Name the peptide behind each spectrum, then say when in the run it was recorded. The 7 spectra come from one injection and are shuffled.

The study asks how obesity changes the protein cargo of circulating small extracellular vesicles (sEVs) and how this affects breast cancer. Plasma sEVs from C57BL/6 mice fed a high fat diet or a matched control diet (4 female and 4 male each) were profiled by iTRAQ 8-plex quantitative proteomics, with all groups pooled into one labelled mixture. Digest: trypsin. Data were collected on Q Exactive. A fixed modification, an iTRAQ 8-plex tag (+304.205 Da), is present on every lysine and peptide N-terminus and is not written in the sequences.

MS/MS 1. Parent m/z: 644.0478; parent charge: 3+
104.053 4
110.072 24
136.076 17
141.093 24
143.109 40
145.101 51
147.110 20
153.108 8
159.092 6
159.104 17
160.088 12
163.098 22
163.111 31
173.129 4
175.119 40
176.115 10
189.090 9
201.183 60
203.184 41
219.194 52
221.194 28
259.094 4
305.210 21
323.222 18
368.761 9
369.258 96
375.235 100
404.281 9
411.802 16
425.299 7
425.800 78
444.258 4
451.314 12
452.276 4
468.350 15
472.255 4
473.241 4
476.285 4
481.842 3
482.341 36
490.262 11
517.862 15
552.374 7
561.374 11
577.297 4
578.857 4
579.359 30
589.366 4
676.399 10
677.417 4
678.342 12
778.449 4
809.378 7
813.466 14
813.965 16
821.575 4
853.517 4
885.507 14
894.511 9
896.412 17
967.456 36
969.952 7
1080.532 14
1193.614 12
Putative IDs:
- KLIASMTSDSLR, probability 0.99
Peak identities:
mz,ion
175.119,y1
375.235,y3
490.262,y4
577.297,y5
678.342,y6
809.378,y7
896.412,y8
967.456,y9
1080.532,y10
1193.614,y11
369.258,b1^2
425.800,b2^2
482.341,b3^2
517.862,b4^2
561.374,b5^2
677.417,b7^2
778.449,b9^2
472.255,y4-H2O
473.241,y4-NH3
552.374,b5-H2O^2
813.466,b10-NH3^2
104.053,immonium M
305.210,tag ion
813.965,b10-NH3^2 13C
Retention time: 33.2 min

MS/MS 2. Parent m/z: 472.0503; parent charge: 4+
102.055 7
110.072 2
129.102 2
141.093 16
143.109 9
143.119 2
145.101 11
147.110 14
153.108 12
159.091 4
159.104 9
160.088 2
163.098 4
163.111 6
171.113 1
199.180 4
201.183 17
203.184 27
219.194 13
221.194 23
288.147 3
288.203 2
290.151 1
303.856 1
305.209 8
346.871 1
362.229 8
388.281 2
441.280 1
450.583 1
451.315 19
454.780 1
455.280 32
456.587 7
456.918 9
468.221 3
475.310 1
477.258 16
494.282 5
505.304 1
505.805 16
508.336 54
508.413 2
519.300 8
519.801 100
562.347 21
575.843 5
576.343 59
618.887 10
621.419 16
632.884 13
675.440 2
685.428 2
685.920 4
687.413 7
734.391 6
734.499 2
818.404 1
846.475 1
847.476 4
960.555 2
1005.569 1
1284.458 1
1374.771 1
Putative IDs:
- GDKELLIGK, probability 0.99
Peak identities:
mz,ion
451.315,y1
508.336,y2
621.419,y3
734.499,y4
362.229,b1
477.258,b2
455.280,b3^2
519.801,b4^2
576.343,b5^2
632.884,b6^2
171.113,internal-IG
562.347,internal-KE
102.055,immonium E
305.209,tag ion
Retention time: 27.7 min

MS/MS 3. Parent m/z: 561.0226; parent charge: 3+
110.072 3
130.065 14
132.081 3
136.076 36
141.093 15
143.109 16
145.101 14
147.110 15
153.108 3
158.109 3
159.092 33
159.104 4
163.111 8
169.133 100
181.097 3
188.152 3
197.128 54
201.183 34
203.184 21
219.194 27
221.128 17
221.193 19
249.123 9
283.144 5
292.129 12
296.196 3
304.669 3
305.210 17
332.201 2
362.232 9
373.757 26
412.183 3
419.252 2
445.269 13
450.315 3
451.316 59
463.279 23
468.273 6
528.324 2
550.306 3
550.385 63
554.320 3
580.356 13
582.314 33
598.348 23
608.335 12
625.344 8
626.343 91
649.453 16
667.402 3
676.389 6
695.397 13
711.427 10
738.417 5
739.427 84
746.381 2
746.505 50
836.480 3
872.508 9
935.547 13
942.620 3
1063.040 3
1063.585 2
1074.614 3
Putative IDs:
- GTYIPVPVVK, probability 0.99
Peak identities:
mz,ion
451.316,y1
550.385,y2
649.453,y3
746.505,y4
373.757,y4^2
942.620,y6
362.232,b1
463.279,b2
626.343,b3
739.427,b4
836.480,b5
935.547,b6
445.269,b2-H2O
608.335,b3-H2O
598.348,a3
711.427,a4
169.133,internal-PV-CO
197.128,internal-PV
296.196,internal-VPV
136.076,immonium Y
305.210,tag ion
Retention time: 37.0 min

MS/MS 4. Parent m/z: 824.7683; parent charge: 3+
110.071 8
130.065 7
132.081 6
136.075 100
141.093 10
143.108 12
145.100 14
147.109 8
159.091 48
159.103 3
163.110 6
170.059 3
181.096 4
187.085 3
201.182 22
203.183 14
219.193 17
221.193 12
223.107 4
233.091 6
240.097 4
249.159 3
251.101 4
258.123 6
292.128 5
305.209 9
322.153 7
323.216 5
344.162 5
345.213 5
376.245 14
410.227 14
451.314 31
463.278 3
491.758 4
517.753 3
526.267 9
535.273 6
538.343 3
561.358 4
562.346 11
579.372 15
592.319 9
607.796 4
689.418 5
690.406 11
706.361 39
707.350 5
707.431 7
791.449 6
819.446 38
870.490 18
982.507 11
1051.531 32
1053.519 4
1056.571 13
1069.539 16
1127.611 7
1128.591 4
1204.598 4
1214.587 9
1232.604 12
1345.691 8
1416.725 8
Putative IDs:
- ASENIYSYLAWYQQK, probability 0.99
Peak identities:
mz,ion
451.314,y1
579.372,y2
707.431,y3
870.490,y4
1056.571,y5
1127.611,y6
376.245,b1
463.278,b2
592.319,b3
706.361,b4
819.446,b5
982.507,b6
1069.539,b7
1232.604,b8
1345.691,b9
1416.725,b10
561.358,y2-H2O
562.346,y2-NH3
689.418,y3-H2O
690.406,y3-NH3
1051.531,b7-H2O
1214.587,b8-H2O
791.449,a5
223.107,internal-YS-CO
233.091,internal-YS-H2O
251.101,internal-YS
258.123,internal-AW
292.128,internal-YQ
136.075,immonium Y
159.091,immonium W
305.209,tag ion
Retention time: 49.5 min

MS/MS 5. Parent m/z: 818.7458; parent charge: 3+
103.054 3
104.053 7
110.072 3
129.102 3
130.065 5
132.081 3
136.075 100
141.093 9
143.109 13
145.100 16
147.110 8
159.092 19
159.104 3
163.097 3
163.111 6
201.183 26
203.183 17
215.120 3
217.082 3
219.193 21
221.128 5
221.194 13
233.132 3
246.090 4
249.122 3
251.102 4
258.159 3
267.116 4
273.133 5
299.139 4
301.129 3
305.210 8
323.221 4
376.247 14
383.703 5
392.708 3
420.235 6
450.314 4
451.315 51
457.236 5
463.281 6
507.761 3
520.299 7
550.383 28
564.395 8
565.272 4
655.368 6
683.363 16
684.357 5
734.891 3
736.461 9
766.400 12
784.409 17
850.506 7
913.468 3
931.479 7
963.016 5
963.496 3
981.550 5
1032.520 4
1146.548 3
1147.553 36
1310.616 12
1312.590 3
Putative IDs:
- ASGYTFTDYYMNWVK, probability 0.99
Peak identities:
mz,ion
451.315,y1
550.383,y2
736.461,y3
850.506,y4
981.550,y5
376.247,b1
463.281,b2
520.299,b3
683.363,b4
784.409,b5
931.479,b6
1032.520,b7
1147.553,b8
1310.616,b9
766.400,b5-H2O
913.468,b6-H2O
655.368,a4
217.082,internal-TD
221.128,internal-TF-CO
246.090,internal-MN
249.122,internal-TF
273.133,internal-NW-CO
301.129,internal-NW
104.053,immonium M
136.075,immonium Y
159.092,immonium W
305.210,tag ion
Retention time: 50.0 min

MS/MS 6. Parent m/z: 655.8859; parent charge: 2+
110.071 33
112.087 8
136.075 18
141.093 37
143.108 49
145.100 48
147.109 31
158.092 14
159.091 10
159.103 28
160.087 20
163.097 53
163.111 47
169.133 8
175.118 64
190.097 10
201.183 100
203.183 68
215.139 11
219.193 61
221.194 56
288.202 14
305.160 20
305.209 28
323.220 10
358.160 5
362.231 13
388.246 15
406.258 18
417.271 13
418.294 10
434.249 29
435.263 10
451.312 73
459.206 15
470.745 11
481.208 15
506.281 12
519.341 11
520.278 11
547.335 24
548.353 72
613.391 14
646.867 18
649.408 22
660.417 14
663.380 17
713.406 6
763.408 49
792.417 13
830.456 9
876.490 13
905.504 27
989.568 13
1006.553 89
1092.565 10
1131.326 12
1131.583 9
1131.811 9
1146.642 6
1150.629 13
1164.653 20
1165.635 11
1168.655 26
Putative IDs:
- TLEDILFR, probability 0.99
Peak identities:
mz,ion
175.118,y1
435.263,y3
548.353,y4
663.380,y5
792.417,y6
905.504,y7
406.258,b1
519.341,b2
763.408,b4
876.490,b5
989.568,b6
158.092,y1-NH3
305.160,y2-NH3
646.867,precursor-H2O^2
358.160,internal-LED
112.087,immonium R-NH3
305.209,tag ion
Retention time: 48.5 min

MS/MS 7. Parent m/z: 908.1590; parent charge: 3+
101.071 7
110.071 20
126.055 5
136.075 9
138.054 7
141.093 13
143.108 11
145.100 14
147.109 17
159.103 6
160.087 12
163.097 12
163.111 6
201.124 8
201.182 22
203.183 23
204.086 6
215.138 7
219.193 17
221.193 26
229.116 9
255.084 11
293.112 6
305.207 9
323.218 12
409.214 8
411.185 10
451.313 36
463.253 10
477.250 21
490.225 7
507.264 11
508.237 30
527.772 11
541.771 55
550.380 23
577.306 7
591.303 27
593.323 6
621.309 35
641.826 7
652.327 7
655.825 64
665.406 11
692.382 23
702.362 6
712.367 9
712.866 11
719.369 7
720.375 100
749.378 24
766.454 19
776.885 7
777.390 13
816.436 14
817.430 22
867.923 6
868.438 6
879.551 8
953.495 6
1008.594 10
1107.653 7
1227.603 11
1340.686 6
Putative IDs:
- SDNVPPPTDLQFVELTDVK, probability 0.99
Peak identities:
mz,ion
451.313,y1
550.380,y2
665.406,y3
766.454,y4
1107.653,y7
507.264,b2
621.309,b3
720.375,b4
817.430,b5
1227.603,b9
1340.686,b10
702.362,b4-H2O
692.382,a4
411.185,internal-PPTD
508.237,internal-PPPTD
652.327,internal-PPTDLQ
101.071,immonium Q
Retention time: 54.6 min